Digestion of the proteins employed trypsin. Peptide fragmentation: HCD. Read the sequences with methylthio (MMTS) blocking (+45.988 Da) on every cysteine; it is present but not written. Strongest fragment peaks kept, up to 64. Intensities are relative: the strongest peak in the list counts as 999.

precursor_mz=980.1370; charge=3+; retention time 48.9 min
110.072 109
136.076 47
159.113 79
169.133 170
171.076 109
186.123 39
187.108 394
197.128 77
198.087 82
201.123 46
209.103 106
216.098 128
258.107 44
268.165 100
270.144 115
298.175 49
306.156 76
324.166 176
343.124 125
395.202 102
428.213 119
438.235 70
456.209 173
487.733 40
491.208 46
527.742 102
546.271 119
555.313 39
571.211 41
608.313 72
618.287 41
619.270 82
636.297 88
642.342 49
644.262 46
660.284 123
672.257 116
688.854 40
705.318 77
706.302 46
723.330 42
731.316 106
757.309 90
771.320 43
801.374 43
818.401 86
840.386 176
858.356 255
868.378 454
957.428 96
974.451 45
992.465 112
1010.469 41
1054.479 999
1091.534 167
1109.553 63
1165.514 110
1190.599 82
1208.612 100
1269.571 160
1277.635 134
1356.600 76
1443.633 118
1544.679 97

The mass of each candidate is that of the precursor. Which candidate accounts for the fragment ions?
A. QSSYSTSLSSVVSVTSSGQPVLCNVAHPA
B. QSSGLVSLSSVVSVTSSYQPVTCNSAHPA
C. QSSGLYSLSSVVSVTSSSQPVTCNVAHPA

Choose C, QSSGLYSLSSVVSVTSSSQPVTCNVAHPA. Matched ions (b and y): 6 for A, 4 for B and 19 for C.

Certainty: 99%
Ion assignments:
110.072 imm(H)
136.076 imm(Y)
169.133 int PV-CO
187.108 y_2
197.128 int PV
198.087 b_2-H2O
201.123 int SL
209.103 int AH
216.098 b_2
298.175 int PVT
306.156 y_3-H2O
324.166 y_3
343.124 b_4-NH3
395.202 y_4
456.209 b_5-NH3
527.742 y_10++
608.313 y_6
618.287 b_6-H2O
619.270 b_6-NH3
636.297 b_6
660.284 int PVTCNV
705.318 b_7-H2O
706.302 b_7-NH3
723.330 b_7
757.309 y_7
818.401 b_8-H2O
858.356 y_8
957.428 y_9
974.451 prec-NH3+++
992.465 b_10-H2O
1010.469 b_10
1054.479 y_10
1091.534 b_11-H2O
1109.553 b_11
1165.514 y_11-NH3
1190.599 b_12-H2O
1208.612 b_12
1269.571 y_12
1277.635 b_13-H2O
1356.600 y_13
1443.633 y_14
1544.679 y_15